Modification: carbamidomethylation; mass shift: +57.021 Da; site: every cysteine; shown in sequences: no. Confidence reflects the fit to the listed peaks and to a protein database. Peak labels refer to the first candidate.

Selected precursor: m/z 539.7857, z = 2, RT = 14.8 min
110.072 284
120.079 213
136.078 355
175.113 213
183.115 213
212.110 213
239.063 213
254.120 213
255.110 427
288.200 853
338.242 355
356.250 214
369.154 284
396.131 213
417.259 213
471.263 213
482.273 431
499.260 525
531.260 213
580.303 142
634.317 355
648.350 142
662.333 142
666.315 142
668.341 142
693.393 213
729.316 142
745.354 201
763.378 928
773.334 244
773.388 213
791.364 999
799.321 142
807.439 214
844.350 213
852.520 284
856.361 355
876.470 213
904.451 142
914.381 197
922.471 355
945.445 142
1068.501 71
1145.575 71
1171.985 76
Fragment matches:
ion	m/z
y2 +LR	288.200
y4 +YE	580.303
y5 +L	693.393
y6 +N	807.439
y7²⁺ +R	482.273
b4	499.260
b5 +Y	662.333
b6 +E	791.364
b7 +L	904.451
b2-H2O	254.120
b2-NH3	255.110
b3-NH3	369.154
a4	471.263
immonium Y	136.078
Top hit: DRNLYELR
Posterior probability: 99%
Chemical formula: C46H75N15O15 | Calculated mass: 1077.5567 Da | Explained intensity: 42% | Backbone bonds with an ion: 7 of 7 | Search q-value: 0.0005 | Neutral mass: 1077.557 Da

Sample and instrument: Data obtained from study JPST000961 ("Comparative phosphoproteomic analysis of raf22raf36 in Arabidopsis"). This sample is of Arabidopsis thaliana origin. The peptides come from proteins digested with trypsin. MS/MS acquired on TripleTOF 5600.